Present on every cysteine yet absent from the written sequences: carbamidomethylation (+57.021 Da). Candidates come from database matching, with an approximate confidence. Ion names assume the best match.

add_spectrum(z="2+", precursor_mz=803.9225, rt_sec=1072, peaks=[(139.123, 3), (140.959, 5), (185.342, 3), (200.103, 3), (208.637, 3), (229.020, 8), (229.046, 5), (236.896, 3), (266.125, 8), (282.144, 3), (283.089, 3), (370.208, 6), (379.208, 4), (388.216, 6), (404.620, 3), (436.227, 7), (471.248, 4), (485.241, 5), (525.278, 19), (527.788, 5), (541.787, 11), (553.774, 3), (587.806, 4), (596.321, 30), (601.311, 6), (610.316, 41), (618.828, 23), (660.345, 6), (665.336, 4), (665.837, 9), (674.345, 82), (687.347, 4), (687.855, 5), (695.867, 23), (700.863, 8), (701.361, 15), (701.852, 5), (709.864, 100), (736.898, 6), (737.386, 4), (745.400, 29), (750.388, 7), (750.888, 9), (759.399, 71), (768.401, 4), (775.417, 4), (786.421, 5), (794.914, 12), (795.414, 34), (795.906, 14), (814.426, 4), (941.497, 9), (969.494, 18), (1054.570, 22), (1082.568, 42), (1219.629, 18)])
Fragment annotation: 388.216 [y4], 525.278 [y5], 775.417 [y7], 745.400 [b7], 969.494 [b9], 485.241 [b9++], 1082.568 [b10], 541.787 [b10++], 1219.629 [b11], 610.316 [b11++], 674.345 [b12++], 709.864 [b13++], 759.399 [b14++], 370.208 [y4-H2O], 601.311 [b11-H2O++], 665.336 [b12-H2O++], 665.837 [b12-NH3++], 700.863 [b13-H2O++], 750.388 [b14-H2O++], 750.888 [b14-NH3++], 1054.570 [a10], 794.914 [parent-H2O++], 795.414 [parent-NH3++], 200.103 [internal-QA], 266.125 [internal-HQ], 379.208 [internal-LHQ], 436.227 [internal-HQAV]
Plausible peptides:
  KRGSNTTSHLHQAVA (99%)
Modified residues: none; Precursor error: -1.9 ppm; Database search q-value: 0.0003; Source protein: Cytochrome b-c1 complex subunit 2, mitochondrial (UQCRC2, P22695); Observed mass: 1605.830 Da

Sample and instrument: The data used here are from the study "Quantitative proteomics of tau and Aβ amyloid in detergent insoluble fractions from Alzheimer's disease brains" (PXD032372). The sample was prepared from Homo sapiens. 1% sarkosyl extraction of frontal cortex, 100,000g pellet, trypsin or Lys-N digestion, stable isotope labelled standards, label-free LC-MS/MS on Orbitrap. The sample: material: frontal cortex; clinical group: Alzheimer's disease. Enzymatic digestion was performed using Lys-N. Instrument: Orbitrap Eclipse (fragmentation by HCD).